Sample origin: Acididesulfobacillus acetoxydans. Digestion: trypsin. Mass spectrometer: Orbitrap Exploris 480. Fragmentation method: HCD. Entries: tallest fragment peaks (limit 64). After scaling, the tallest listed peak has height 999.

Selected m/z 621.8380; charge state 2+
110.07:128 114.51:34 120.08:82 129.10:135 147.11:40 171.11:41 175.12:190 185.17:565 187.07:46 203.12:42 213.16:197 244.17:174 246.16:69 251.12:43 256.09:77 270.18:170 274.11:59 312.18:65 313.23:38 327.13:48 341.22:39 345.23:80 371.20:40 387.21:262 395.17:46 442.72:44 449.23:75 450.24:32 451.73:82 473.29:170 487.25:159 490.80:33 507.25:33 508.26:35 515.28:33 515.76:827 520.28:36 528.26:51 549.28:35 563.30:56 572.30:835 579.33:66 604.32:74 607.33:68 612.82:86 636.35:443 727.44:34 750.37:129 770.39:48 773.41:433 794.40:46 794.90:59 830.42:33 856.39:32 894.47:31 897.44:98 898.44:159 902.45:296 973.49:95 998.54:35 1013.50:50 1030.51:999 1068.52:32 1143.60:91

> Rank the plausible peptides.
VLGAEHYQVAR, 0.99

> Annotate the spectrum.
imm H = 110.07, int. LG = 171.11, y1 = 175.12, a2 = 185.17, b2 = 213.16, y2 = 246.16, b3 = 270.18, a4 = 313.23, b4 = 341.22, y3 = 345.23, int. LGAE = 371.20, y6 2+ = 387.21, int. GAEH = 395.17, y7-H2O 2+ = 442.72, y7 2+ = 451.73, y4 = 473.29, y8 2+ = 487.25, y9-NH3 2+ = 507.25, y9 2+ = 515.76, int. HYQV = 528.26, y10-H2O 2+ = 563.30, y10 2+ = 572.30, a6 = 579.33, b6 = 607.33, y5 = 636.35, b7 = 770.39, y6 = 773.41, b8 = 898.44, y7 = 902.45, y8 = 973.49, y9 = 1030.51, y10 = 1143.60